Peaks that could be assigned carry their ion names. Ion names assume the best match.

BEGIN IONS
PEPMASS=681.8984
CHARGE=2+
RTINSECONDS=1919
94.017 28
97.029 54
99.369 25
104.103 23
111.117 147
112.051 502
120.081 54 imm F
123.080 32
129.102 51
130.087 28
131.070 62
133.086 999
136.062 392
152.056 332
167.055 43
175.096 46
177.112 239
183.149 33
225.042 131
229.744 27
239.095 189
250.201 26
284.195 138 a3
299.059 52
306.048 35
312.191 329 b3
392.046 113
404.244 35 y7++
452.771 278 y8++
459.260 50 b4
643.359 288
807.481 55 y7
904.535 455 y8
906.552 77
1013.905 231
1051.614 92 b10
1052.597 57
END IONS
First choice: (fo)-VAIFPPATLLHR
Certainty: very low

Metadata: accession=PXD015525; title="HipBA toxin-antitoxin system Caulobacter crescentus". The material is from Caulobacter vibrioides NA1000. Sample conditions: strain: NA1000; material: cells; genotype: wild type; time: exponential phase; medium: PYE; extract: SCX fraction, IMAC phosphopeptide enrichment. Digestion enzyme: trypsin. Data were collected with HCD fragmentation on Q Exactive.